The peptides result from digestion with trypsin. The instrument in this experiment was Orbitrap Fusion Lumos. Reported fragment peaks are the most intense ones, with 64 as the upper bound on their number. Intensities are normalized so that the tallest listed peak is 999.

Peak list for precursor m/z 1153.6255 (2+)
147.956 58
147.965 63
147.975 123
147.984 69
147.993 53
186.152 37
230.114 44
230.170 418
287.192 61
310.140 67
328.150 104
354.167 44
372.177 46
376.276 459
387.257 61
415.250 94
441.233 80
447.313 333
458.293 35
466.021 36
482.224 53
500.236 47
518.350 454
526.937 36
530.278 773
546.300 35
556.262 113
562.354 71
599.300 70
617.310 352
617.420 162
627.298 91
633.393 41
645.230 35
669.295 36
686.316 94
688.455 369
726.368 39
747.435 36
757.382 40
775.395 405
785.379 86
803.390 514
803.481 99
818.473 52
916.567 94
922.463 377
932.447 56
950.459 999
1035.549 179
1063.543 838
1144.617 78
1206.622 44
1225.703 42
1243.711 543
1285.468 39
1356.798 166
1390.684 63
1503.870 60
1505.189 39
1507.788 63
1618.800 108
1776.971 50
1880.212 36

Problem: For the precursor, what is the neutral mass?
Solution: Neutral mass = 2 × (m/z − 1.00728) = 2305.236 Da.

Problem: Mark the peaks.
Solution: 950.459: b6, 1063.543: b7, 530.278: b3, 1243.711: y10, 803.390: b5, 376.276: y1, 518.350: y3, 230.170: tag ion, 775.395: a5, 922.463: a6, 688.455: y5, 617.310: b4, 447.313: y2, 1035.549: a7, 1356.798: y11, 617.420: y4, 556.262: int PTEID, 1618.800: b12, 328.150: int PTE, 803.481: y6, 415.250: b2, 916.567: y7, 627.298: int PTEIDA, 785.379: b5-H2O, 441.233: int LPTE, 1144.617: prec-H2O++, 599.300: b4-H2O, 310.140: int PTE-H2O, 1390.684: b10, 387.257: a2, 287.192: b1, 1503.870: y12, 932.447: b6-H2O, 1776.971: y14, 1225.703: y10-H2O

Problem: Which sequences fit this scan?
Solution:
* [TMT6plex]-GQDSWFLPTEIDAVAAK[TMT6plex] - 0.99

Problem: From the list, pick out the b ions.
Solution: b1, b2, b3, b4, b5, b6, b7, b10 and b12.

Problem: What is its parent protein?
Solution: Solute carrier family 3 member 2 (SLC3A2, A0A8C0MLF6), residues 216 to 232; the same sequence is also encoded elsewhere (other genes: 2).

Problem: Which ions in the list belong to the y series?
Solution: y1, y2, y3, y4, y5, y6, y7, y10, y11, y12 and y14.

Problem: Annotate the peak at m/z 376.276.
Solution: m/z 376.276: y1, the last residue (K), charge 1+.